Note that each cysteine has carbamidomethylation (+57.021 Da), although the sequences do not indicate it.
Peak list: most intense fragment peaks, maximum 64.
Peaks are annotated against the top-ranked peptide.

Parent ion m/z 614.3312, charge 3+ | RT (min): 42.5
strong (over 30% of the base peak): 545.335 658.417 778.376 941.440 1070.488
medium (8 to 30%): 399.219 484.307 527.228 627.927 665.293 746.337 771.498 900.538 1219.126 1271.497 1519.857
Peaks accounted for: 545.335 = y5, 658.417 = y6 +L, 771.498 = y7 +I, 900.538 = y8 +E, 665.293 = b5, 778.376 = b6 +L, 941.440 = b7 +Y, 1070.488 = b8 +E, 527.228 = b8-NH3++
Top candidate: SEREYLYEILGEVIK
Confidence: fairly high
Modified residues: none; Formula: C84H133N19O27; Calculated mass: 1839.9618 Da; Precursor error: +5.4 ppm; Share of listed intensity explained: 75%; Cleavages seen: 6 of 14; Residues whose order the peaks leave open: S1-Y5, G11-K15

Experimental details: Sample from Arabidopsis thaliana. Recorded for this sample: strain: Col-0; time: 2.5 weeks growth; medium: soil, 16 hour photoperiod. For digestion, trypsin was used. Measured on Q Exactive.